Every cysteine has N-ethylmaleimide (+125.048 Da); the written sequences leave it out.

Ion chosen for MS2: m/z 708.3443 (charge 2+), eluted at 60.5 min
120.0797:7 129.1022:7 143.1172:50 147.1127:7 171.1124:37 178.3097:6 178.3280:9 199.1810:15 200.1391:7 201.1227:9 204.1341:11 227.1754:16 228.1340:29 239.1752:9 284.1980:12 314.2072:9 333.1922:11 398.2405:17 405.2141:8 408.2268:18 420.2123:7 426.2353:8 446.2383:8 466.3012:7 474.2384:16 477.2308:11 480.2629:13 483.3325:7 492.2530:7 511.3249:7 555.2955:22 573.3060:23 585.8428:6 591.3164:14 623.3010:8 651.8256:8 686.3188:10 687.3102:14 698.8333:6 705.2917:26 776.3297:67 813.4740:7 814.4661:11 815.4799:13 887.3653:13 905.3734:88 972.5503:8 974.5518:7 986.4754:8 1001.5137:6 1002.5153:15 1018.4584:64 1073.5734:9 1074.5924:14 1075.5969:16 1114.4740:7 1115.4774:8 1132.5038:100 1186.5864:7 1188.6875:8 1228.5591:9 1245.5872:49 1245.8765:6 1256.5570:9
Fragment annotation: 129.1022 y1-H2O | 143.1172 a2 | 147.1127 y1 | 171.1124 b2 | 200.1391 IN-CO internal | 204.1341 y2 | 228.1340 IN internal | 284.1980 b3 | 398.2405 b4 | 420.2123 y4 | 477.2308 y5 | 483.3325 a5 | 511.3249 b5 | 623.3010 y11^2 | 705.2917 y6 | 776.3297 y7 | 887.3653 y8-H2O | 905.3734 y8 | 1018.4584 y9 | 1114.4740 y10-H2O | 1115.4774 y10-NH3 | 1132.5038 y10 | 1228.5591 y11-NH3 | 1245.5872 y11
Peptide matches:
1. AVINLEACGTDGK [firm, 99%]
Modified residues: only the fixed ones | Mass error: -1.5 ppm | Intensity explained: 60% | Observed mass: 1414.674 Da | Stretches of unproven order: A1-V2, T10-D11

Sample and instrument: Species listed for the study: Yarrowia lipolytica and Rhodotorula toruloides. Conditions of this sample: strain: IFO0880; material: cells; method: label-free data-dependent acquisition, Orbitrap Fusion Lumos. The peptides come from proteins digested with trypsin. The data were collected using HCD fragmentation.